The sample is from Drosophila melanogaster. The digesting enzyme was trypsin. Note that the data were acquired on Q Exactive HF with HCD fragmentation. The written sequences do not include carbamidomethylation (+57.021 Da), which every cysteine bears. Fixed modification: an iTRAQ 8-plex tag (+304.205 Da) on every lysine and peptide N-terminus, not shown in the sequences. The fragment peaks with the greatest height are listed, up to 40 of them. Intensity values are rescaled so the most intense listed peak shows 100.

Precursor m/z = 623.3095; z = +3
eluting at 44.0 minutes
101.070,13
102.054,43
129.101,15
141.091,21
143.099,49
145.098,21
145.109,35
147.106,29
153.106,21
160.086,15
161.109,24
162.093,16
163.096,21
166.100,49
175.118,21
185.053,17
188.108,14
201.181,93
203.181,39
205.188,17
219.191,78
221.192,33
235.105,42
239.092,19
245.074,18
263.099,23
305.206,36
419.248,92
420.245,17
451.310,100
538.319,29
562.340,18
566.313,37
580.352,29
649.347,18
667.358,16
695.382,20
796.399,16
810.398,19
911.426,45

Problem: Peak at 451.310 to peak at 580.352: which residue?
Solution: Subtraction gives 129.042, which matches the residue mass of glutamate (E) (129.043).

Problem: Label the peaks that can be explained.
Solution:
- 102.054: E immonium
- 305.206: cleaved tag
- 419.248: b1
- 451.310: y1
- 538.319: a2
- 562.340: y2-H2O
- 566.313: b2
- 580.352: y2
- 649.347: b3-H2O
- 667.358: b3
- 695.382: y3
- 796.399: b4
- 810.398: y4
- 911.426: b5

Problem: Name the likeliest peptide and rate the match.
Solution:
1. NFTEDFDDEK (0.99)

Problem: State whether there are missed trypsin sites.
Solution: Missed sites: 0.

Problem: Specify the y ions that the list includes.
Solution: y1, y2, y3 and y4.